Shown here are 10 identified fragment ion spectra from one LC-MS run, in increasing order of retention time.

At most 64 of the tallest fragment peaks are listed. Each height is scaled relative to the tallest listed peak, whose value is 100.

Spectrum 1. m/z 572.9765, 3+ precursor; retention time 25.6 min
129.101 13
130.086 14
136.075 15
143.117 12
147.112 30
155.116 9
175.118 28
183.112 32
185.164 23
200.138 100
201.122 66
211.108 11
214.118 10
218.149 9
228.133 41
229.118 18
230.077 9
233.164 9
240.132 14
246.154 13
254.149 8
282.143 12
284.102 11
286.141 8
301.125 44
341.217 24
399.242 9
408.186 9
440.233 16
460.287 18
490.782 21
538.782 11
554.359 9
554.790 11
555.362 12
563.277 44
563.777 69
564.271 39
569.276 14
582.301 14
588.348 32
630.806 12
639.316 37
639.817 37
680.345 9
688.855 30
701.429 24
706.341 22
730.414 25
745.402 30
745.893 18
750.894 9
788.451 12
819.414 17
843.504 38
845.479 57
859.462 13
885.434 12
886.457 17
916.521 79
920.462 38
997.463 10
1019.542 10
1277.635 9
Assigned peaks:
  175.12 y1
  200.14 a2
  211.11 b2-NH3
  228.13 b2
  246.15 y2
  341.22 b3
  440.23 y4
  538.78 y10^2+
  569.28 y5
  582.30 y11^2+
  630.81 y12-NH3^2+
  639.32 y12^2+
  639.82 y12^2+ isotope
  680.35 y13-NH3^2+
  688.86 y13^2+
  706.34 y6
  745.40 y14^2+
  819.41 y7
  920.46 y8
  1019.54 y9
  1277.64 y12
Sequence: NLLVNSGVTLHEGHAR - 0.99
Neutral mass: 1715.908 Da
Order not fixed by the main ion series: N1-L2, G13-H14

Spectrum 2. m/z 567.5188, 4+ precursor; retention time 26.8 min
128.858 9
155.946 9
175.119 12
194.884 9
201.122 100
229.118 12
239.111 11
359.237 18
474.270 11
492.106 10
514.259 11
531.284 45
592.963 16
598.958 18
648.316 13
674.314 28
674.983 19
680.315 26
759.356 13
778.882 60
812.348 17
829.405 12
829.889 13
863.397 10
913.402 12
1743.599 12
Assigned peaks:
  175.12 y1
  201.12 a2
  229.12 b2
  239.11 internal HT
  359.24 y3
  474.27 y4
  514.26 y5-NH3
  531.28 y5
  598.96 y16^3+
  680.32 y18^3+
  778.88 y14^2+
  812.35 b14^2+
  829.41 y15^2+
Sequence: DIDEHTPATDRQDEIGDLAR - 0.90
Neutral mass: 2266.046 Da
Order not fixed by the main ion series: D1-I2, D3-E4, P7-E14, L18-A19

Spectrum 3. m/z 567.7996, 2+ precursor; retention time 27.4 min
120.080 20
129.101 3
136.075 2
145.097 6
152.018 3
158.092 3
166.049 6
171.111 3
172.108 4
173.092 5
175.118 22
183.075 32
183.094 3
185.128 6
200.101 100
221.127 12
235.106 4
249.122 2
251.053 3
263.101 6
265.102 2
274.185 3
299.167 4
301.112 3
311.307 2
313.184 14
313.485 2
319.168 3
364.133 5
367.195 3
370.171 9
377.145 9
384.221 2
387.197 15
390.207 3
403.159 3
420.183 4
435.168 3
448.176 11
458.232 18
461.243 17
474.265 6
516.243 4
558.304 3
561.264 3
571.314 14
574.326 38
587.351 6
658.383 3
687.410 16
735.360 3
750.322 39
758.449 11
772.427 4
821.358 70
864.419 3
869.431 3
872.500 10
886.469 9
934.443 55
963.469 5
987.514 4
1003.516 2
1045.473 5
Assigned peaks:
  120.08 imm F
  158.09 y1-NH3
  175.12 y1
  221.13 a2
  249.12 b2
  274.19 y2
  474.27 y4
  587.35 y5
  658.38 y6
  772.43 y7
  886.47 y8
Sequence: TFNNAIAEVR - 0.90
Neutral mass: 1133.585 Da
Order not fixed by the main ion series: T1-F2, A7-E8

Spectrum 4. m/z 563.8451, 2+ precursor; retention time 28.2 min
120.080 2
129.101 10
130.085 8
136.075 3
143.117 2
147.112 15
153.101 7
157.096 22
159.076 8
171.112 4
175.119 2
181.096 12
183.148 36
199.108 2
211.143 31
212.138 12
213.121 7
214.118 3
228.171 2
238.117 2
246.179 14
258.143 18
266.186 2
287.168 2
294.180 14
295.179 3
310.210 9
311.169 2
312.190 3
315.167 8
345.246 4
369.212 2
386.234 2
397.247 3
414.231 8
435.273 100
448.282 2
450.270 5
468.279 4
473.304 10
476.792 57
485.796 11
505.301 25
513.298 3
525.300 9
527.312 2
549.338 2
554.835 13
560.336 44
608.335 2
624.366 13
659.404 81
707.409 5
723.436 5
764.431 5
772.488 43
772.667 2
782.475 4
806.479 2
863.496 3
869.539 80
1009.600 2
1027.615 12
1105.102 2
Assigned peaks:
  129.10 a2
  130.09 y1-NH3
  143.12 internal AV-CO
  147.11 y1
  157.10 b2
  159.08 internal GT
  171.11 internal AV
  181.10 internal TP-H2O
  183.15 internal PL-CO
  199.11 internal TP
  211.14 internal PL
  228.17 y2-H2O
  246.18 y2
  258.14 b3
  294.18 internal TPL-H2O
  310.21 internal PLV
  312.19 internal TPL
  345.25 y3
  369.21 internal GTPL
  435.27 y9^2+
  450.27 b5-H2O
  468.28 b5
  473.30 y5
  476.79 y10-H2O^2+
  485.80 y10^2+
  505.30 y11-H2O^2+
  525.30 internal PLVSGA
  549.34 b6-H2O
  554.84 parent-H2O^2+
  560.34 y6
  659.40 y7
  764.43 b9-H2O
  772.49 y8
  863.50 b10-H2O
  869.54 y9
  1009.60 y11-H2O
  1027.62 y11
Sequence: VGTPLVSGAVVK - 0.99
Neutral mass: 1125.676 Da
Order not fixed by the main ion series: G8-A9

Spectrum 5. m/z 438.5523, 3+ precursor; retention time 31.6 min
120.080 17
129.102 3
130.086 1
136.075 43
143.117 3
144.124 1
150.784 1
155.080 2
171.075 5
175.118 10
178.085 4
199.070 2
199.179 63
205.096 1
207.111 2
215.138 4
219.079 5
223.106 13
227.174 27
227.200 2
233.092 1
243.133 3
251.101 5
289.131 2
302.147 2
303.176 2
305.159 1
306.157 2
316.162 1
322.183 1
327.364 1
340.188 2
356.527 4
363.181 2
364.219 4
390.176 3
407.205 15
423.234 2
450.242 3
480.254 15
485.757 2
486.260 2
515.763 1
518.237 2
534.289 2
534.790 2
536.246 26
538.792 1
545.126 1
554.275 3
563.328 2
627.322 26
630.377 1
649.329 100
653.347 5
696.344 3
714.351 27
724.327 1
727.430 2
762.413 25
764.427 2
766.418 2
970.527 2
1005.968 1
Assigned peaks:
  120.08 imm F
  175.12 y1
  219.08 a2
  303.18 y3
  356.53 y10^3+
  485.76 y9^2+
  486.26 y9^2+ isotope
  534.29 y10^2+
  554.28 y5
  653.35 y6
  766.42 y7
  970.53 y9
Sequence: DMPGFIVNHAGR - 0.90
Neutral mass: 1312.635 Da
Order not fixed by the main ion series: D1-M2, G4-F5, N8-H9, A10-G11

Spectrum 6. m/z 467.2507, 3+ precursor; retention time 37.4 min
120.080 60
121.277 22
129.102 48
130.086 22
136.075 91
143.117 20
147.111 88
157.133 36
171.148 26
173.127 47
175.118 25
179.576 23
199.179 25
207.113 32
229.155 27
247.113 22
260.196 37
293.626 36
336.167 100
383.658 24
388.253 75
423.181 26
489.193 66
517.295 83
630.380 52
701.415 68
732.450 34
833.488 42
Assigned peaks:
  129.10 y1-H2O
  130.09 y1-NH3
  136.08 imm Y
  147.11 y1
  260.20 y2
  293.63 b5^2+
  388.25 y4
  489.19 b4
  517.30 y5
  630.38 y6
  701.42 y7
Sequence: GMHYPIALEGALK - 0.99
Neutral mass: 1398.730 Da
Order not fixed by the main ion series: G1-Y4, G10-A11

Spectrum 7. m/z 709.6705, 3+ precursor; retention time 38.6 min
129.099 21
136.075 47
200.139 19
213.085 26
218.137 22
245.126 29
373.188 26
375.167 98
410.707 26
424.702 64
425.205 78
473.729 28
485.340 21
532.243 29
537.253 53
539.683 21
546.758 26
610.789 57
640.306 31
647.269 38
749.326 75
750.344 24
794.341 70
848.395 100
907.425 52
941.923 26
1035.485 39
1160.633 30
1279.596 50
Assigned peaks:
  213.09 internal PD
  245.13 internal PF
  375.17 b6^2+
  424.70 b7^2+
  532.24 y5
  537.25 b4
  546.76 b9^2+
  610.79 b10^2+
  640.31 y11^2+
  647.27 y6
  749.33 b6
  794.34 y7
  848.40 b7
  907.43 y8
  1035.49 y9
  1279.60 y11
Sequence: RQDHPDVPFQLFDNGGER - 0.90
Neutral mass: 2125.990 Da
Order not fixed by the main ion series: R1-H4, P5-D6, P8-F9, N14-R18

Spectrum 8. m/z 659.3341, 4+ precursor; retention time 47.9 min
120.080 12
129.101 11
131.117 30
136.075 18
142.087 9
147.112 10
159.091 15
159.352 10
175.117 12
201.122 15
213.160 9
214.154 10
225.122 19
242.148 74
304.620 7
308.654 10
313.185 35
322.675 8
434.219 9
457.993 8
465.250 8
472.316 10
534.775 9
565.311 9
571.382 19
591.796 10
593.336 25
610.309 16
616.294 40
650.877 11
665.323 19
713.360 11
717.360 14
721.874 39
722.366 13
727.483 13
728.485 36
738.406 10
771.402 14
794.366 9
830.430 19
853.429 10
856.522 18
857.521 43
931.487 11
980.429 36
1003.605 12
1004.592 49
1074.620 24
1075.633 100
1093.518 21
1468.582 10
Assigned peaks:
  120.08 imm F
  175.12 y1
  201.12 a2
  308.65 y5^2+
  465.25 b4
  534.78 y9^2+
  591.80 y10^2+
  616.29 y5
  665.32 b6
  713.36 y12-NH3^2+
  717.36 y6
  721.87 y12^2+
  771.40 y13^2+
  794.37 b7
  830.43 y7
  931.49 y8
  980.43 b9
  1093.52 b10
Sequence: DLVHAEEADLVIFNHTLTPSQER - 0.99
Neutral mass: 2633.307 Da
Order not fixed by the main ion series: D1-H4, A5-E6, A8-D9, I12-F13, P19-E22

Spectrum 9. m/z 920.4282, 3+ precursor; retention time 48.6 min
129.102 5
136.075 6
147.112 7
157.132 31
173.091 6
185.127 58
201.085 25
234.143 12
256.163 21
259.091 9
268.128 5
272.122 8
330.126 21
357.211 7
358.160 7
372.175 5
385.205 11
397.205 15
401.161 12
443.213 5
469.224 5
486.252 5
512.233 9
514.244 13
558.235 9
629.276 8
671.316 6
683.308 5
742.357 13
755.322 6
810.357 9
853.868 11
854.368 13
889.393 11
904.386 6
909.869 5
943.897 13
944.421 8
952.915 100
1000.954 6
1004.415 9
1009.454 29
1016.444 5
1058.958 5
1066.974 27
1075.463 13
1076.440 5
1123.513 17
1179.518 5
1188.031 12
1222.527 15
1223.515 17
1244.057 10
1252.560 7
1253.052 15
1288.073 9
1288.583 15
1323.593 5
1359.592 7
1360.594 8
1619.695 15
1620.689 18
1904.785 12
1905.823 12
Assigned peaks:
  129.10 y1-H2O
  136.08 imm Y
  147.11 y1
  157.13 a2
  173.09 internal AE-CO
  185.13 b2
  201.09 internal AE
  234.14 y2
  256.16 b3
  259.09 internal EE
  272.12 internal AAE
  330.13 internal AEE
  357.21 a4
  358.16 internal ELD
  372.18 internal EEL
  385.21 b4
  397.21 y3
  443.21 internal AEEL
  486.25 a5
  512.23 y4
  514.24 b5
  683.31 internal PTSPYH
  742.36 b7
  810.36 y13^2+
  853.87 y14^2+
  854.37 y14^2+ isotope
  889.39 y7
  904.39 y15^2+
  943.90 y16-H2O^2+
  952.92 y16^2+
  1000.95 y17-NH3^2+
  1004.42 y8
  1009.45 y17^2+
  1066.97 y18^2+
  1075.46 y9
  1123.51 y19^2+
  1179.52 y20-NH3^2+
  1188.03 y20^2+
  1222.53 y10
  1244.06 y21-NH3^2+
  1252.56 y21^2+
  1253.05 y21^2+ isotope
  1288.07 y22^2+
  1288.58 y22^2+ isotope
  1323.59 y23^2+
  1359.59 y11
  1360.59 y11 isotope
  1619.70 y13
  1620.69 y13 isotope
Sequence: LAAEELDLPTSPYHFADTFEDYSK - 0.99
Neutral mass: 2758.263 Da
Order not fixed by the main ion series: P12-Y13, T18-E20

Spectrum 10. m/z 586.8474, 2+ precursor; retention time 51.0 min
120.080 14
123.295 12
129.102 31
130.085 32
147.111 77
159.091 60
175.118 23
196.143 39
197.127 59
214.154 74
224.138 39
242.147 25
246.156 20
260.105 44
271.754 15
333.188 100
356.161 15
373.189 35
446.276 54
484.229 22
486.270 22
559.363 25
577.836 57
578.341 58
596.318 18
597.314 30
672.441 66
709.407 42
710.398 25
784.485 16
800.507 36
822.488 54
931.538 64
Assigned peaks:
  129.10 y1-H2O
  130.09 y1-NH3
  147.11 y1
  159.09 imm W
  214.15 a2
  224.14 b2-H2O
  242.15 b2
  260.11 internal MQ
  333.19 y2
  356.16 b3-NH3
  373.19 b3
  446.28 y3
  484.23 b4-NH3
  486.27 internal LMQL
  559.36 y4
  577.84 parent-H2O^2+
  578.34 parent-NH3^2+
  596.32 b5-H2O
  597.31 b5-NH3
  672.44 y5
  709.41 b6-H2O
  710.40 b6-NH3
  800.51 y6
  822.49 b7-H2O
  931.54 y7
Sequence: QLMQLILWK - 0.99
Neutral mass: 1171.680 Da
Order not fixed by the main ion series: Q1-L2

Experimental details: The enzyme used for digestion was trypsin. Precursors were fragmented using HCD; instrument: Orbitrap Exploris 480.